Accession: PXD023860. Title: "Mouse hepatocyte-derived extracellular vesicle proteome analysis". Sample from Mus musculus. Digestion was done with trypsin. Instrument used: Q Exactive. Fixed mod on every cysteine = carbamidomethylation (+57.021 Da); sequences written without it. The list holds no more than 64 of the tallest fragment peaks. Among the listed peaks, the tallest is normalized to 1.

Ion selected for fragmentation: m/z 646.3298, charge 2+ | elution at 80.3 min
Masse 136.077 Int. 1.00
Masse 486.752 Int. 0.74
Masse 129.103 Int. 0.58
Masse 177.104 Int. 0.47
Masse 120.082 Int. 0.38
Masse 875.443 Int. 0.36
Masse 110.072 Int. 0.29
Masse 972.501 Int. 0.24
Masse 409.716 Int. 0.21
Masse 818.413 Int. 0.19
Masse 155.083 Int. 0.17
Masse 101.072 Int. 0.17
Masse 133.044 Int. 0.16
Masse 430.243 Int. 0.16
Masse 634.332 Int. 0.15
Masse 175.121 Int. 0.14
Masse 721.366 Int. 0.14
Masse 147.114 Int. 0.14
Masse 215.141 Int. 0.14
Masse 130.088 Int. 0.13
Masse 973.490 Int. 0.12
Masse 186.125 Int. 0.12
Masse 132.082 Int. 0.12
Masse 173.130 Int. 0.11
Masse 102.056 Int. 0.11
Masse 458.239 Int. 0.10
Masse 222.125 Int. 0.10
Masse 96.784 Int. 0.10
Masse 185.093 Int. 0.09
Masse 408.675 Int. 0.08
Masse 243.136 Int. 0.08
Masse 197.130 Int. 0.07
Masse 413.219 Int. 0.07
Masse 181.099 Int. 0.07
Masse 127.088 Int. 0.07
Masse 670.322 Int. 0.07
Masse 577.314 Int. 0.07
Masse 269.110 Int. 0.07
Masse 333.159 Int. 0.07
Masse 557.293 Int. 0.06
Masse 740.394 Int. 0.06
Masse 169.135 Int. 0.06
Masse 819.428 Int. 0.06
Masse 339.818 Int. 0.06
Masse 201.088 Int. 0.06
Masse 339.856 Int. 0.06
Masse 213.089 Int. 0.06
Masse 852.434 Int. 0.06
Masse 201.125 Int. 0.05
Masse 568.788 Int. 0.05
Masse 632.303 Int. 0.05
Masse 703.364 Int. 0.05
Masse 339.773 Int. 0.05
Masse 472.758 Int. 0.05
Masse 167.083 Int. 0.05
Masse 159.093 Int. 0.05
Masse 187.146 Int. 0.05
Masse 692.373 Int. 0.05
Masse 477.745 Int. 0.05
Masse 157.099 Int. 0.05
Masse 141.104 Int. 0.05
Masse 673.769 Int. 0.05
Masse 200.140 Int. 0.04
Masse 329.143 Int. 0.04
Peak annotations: 175.12 (y1), 430.24 (y4), 577.31 (y5), 634.33 (y6), 721.37 (y7), 818.41 (y8), 409.72 (y8++), 875.44 (y9), 972.50 (y10), 486.75 (y10++), 157.10 (b2), 413.22 (y4-NH3), 703.36 (y7-H2O), 477.75 (y10-H2O++), 129.10 (a2), 127.09 (internal PG-CO), 155.08 (internal PG), 167.08 (internal PS-H2O), 185.09 (internal PS), 120.08 (immonium F), 136.08 (immonium Y)
Leading candidate: VGYPGPSGFPGTR (high)
Modifications: none
Precursor error: +7.2 ppm
Backbone bonds with an ion: 9 of 12
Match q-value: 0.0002
From protein: Collagen alpha-2(IV) chain (Col4a2, P08122)
Position in protein: 457-469
Protein's organism: Mus musculus
Precursor neutral mass: 1290.645 Da